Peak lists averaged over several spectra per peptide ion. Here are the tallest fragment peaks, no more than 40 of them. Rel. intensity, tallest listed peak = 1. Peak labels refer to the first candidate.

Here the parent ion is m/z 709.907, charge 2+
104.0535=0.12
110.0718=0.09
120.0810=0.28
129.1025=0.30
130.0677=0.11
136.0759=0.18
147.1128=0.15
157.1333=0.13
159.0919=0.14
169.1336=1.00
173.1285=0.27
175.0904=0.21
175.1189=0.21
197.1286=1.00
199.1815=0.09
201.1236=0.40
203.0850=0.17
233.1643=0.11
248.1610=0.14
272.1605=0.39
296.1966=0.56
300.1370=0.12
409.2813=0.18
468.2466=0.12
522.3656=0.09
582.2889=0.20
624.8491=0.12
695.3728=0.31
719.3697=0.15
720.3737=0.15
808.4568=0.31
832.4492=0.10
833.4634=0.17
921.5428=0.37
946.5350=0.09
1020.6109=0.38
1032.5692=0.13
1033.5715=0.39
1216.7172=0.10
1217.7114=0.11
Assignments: 147.1128 = y1, 248.1610 = y2, 468.2466 = y4, 582.2889 = y5, 695.3728 = y6, 808.4568 = y7, 921.5428 = y8, 1020.6109 = y9, 203.0850 = b2, 300.1370 = b3, 129.1025 = y1-H2O, 175.0904 = a2, 296.1966 = int PVV, 409.2813 = int PVVL, 522.3656 = int PVVLL, 104.0535 = imm. M, 136.0759 = imm. Y
Sequence: MAPVVLLINGYTK - very strong
PTMs: none
Formula: C66H111N15O17S
Explained intensity: 40%
From protein: Magnesium-transporting ATPase, P-type 1 (mgtA, P0ABB8)
Location: 299-311

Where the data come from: Source organism: Escherichia coli. Spectra were acquired by HCD fragmentation.